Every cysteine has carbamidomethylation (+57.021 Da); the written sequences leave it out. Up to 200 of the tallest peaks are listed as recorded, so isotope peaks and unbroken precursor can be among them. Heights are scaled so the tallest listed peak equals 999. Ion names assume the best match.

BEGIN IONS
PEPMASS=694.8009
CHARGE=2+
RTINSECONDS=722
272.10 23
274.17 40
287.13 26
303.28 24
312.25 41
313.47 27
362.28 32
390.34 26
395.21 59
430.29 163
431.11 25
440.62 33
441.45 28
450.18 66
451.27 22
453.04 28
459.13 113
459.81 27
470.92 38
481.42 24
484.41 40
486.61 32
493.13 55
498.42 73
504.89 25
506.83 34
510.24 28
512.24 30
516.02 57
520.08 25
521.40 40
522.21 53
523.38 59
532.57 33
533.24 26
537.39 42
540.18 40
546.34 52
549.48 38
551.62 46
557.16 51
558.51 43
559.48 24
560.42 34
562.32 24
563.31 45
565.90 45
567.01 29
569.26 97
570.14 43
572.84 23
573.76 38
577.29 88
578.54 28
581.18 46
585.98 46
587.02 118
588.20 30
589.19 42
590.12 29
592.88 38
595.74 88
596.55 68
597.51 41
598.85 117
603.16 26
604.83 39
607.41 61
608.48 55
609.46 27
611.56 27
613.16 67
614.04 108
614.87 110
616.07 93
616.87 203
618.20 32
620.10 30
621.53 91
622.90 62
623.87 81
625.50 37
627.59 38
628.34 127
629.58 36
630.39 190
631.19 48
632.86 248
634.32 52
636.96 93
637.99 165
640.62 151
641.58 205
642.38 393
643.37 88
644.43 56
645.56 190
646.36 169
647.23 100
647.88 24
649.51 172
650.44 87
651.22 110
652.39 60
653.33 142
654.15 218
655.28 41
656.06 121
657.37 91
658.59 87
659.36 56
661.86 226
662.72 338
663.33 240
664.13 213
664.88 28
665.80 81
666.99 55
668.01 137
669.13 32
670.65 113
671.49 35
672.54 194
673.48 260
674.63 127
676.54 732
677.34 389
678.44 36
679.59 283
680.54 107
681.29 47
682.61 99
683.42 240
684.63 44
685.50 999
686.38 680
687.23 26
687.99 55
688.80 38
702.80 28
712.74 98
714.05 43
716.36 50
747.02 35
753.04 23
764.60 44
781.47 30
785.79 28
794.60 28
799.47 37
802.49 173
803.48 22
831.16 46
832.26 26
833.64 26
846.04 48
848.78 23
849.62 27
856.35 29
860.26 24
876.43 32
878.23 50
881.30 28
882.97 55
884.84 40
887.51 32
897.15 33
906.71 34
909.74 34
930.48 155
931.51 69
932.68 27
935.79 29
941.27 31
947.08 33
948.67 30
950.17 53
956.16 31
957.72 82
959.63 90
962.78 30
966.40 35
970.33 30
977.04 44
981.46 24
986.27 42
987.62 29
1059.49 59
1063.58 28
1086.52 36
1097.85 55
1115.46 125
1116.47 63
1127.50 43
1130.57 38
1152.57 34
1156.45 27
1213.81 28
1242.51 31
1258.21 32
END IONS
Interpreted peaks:
mz,ion
274.17,y3 +PAS
673.48,y6 +DRQ
802.49,y7 +E
930.48,y9 +GA
1130.57,y11 +AE
630.39,y12^2+ +E
459.13,b4
716.36,b7 +GAE
1115.46,b10 +DRQ
642.38,b12^2+ +PA
312.25,b3-H2O
569.26,b6-H2O
685.50,precursor-H2O^2+
570.14,b6-H2O isotope
674.63,y6 isotope
803.48,y7 isotope
931.51,y9 isotope
1116.47,b10 isotope
Sequences that fit:
#1 EEAEGAEDRQPAS (prob. 0.99)
Formula: C54H85N17O26
Mass error: +1.5 ppm
Share of listed intensity explained: 18%
Cleavages seen: 7 of 12
Measured neutral mass: 1387.587 Da
Peptide ends: one end was not made by the enzyme
Order not shown by the fragments: A3-E4, G5-A6, D8-Q10, P11-A12

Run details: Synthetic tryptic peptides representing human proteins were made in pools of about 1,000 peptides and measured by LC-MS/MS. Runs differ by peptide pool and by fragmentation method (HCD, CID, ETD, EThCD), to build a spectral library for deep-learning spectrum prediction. Experimental condition: run type: standard; material: synthetic tryptic peptide pool. How were the spectra acquired? On Orbitrap Fusion ETD, using CID. Fragment tolerance: 0.5 m/z. The peptides are synthetic standards.